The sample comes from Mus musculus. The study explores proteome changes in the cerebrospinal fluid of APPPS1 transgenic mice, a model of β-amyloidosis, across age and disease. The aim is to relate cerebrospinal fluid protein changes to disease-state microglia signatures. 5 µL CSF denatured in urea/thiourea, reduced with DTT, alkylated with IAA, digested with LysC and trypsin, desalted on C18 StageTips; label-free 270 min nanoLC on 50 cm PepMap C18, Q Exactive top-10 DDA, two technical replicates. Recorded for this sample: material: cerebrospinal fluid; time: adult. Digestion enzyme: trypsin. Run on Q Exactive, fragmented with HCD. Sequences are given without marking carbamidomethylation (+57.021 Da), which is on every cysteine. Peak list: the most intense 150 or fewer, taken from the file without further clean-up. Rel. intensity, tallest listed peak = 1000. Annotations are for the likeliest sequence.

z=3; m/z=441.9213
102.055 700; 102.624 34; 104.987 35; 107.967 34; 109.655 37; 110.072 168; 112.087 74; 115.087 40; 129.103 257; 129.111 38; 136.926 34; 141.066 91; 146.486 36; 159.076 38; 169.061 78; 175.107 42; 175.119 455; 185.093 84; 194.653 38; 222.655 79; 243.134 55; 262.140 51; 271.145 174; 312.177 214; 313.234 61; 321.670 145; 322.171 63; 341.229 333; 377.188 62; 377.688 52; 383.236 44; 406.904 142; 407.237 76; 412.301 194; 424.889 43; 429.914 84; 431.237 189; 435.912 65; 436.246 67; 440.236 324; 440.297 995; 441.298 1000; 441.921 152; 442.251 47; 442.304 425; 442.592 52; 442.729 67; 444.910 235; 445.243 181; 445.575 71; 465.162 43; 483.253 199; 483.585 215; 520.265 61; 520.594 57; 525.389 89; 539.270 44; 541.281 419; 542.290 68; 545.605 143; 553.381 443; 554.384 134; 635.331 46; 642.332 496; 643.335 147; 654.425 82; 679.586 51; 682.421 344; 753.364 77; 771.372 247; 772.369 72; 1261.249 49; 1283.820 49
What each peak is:
175.12 y1
312.18 y2
440.24 y3
541.28 y4
271.15 y4^2+
642.33 y5
321.67 y5^2+
771.37 y6
341.23 b3
440.30 b4
553.38 b5
682.42 b6
262.14 y4-18^2+
753.36 y6-18
377.19 y6-18^2+
383.24 b7-18^2+
129.11 a1
313.23 a3
412.30 a4
525.39 a5
654.43 a6
435.91 p-18^3+
436.25 p-17^3+
441.92 p^3+
243.13 internal LE
102.06 imm. E
110.07 imm. H
112.09 imm. R-17
322.17 y5^2+ iso1
377.69 y6-18^2+ iso1
442.25 p^3+ iso1
554.38 b5 iso1
643.34 y5 iso1
772.37 y6 iso1
Top hit: RAIVLETTQHR
How sure: 0.99
Modifications: none
Chemical formula: C56H98N20O17
Cleavages seen: 8 of 10
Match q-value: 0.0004
Protein: Fractalkine (Cx3cl1, O35188)
Location: 61-71
Organism: Mus musculus
Measured neutral mass: 1322.742 Da
Stretches of unproven order: R1-I3